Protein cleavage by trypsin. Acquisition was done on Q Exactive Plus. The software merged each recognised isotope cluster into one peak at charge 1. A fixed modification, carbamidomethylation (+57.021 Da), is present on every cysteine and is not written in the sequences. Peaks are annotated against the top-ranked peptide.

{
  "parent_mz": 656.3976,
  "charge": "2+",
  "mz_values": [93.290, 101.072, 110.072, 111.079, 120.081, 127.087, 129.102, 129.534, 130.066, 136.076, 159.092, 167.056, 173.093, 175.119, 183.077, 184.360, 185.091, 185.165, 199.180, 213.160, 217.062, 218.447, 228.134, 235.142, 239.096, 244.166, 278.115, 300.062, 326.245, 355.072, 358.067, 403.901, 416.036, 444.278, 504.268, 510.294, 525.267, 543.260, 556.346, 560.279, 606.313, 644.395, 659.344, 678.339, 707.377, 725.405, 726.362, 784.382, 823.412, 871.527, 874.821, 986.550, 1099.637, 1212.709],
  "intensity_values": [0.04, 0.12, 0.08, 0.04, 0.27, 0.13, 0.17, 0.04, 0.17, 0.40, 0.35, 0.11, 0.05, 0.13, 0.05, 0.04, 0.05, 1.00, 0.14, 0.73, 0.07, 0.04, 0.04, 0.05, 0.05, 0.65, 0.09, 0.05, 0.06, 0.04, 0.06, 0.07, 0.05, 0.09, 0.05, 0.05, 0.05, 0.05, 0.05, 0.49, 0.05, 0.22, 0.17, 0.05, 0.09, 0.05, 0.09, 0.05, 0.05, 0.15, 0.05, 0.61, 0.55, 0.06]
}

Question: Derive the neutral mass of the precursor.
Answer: Subtract 1.00728 from the m/z and multiply the result by 2: 1310.781 Da.

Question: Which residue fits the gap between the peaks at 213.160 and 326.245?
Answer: The residue matching the gap of 113.085 is leucine or isoleucine (L/I), residue mass 113.084.

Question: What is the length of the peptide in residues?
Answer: The peptide has 12 residues.

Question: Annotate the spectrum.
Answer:
185.165	a2
213.160	b2
244.166	y2
986.550	y9
1099.637	y10
644.395	y6
129.102	y1-H2O
871.527	y8
444.278	y4
326.245	b3
1212.709	y11
228.134	int. NL

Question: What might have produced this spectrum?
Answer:
* VLIDNLSLSIPK 99%